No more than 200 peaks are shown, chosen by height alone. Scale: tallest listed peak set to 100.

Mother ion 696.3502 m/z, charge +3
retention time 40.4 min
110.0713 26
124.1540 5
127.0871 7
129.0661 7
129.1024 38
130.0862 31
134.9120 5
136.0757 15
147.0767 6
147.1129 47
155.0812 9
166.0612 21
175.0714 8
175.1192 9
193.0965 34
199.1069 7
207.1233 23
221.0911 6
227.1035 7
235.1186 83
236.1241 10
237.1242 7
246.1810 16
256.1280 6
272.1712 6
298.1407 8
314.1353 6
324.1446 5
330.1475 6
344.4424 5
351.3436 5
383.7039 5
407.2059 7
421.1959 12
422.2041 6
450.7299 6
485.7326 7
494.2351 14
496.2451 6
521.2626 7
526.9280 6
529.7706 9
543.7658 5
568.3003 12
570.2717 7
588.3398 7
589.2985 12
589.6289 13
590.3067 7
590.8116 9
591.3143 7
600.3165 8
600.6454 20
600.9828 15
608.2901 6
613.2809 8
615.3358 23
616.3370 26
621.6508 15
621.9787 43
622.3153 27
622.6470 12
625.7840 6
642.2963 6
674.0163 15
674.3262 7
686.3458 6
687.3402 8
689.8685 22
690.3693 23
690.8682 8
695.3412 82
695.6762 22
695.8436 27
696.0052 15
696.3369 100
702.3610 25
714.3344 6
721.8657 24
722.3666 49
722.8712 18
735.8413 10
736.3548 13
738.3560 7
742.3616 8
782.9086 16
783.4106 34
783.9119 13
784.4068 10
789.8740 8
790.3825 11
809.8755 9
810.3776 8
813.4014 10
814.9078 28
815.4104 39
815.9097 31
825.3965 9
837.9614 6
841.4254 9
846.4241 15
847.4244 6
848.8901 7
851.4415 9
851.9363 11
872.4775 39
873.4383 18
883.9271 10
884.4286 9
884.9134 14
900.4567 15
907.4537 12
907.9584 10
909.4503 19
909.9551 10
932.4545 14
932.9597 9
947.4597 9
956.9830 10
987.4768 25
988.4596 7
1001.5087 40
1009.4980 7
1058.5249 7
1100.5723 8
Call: SSVSRVPC[Carbamidomethyl]NVEGISPELEK (very strong)
Monoisotopic mass: 2086.0365 Da
Error: -3.7 ppm
Matched intensity: 22%
Bonds covered: 10 of 18
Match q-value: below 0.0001
Measured neutral mass: 2086.029 Da
Ion assignments: y1+ = 147.1129 | y9+ = 1001.5087 | y8+ = 872.4775 | y1-H2O+ = 129.1024 | y1-NH3+ = 130.0862 | b6+ = 616.3370 | b9+ = 987.4768 | y6+ = 702.3610 | y5+ = 615.3358 | b8+ = 873.4383 | b9++ = 494.2351 | y13++ = 736.3548 | y16++ = 907.4537 | y17++ = 956.9830 | y16++ isotope = 907.9584 | y10+ = 1100.5723 | b2+ = 175.0714 | b9-NH3++ = 485.7326 | a6+ = 588.3398 | b3-H2O+ = 256.1280 | b11++ = 608.2901 | a2+ = 147.0767 | internal SPE = 314.1353 | b10++ = 543.7658

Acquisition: Organisms in this study: Homo sapiens and Mus musculus. Sample details: strain: C57BL/6; material: cerebellum; genotype: wild type; extract: whole tissue lysate (8 M urea); method: Orbitrap Exploris 480. The proteins underwent trypsin digestion. Spectra were acquired by HCD fragmentation.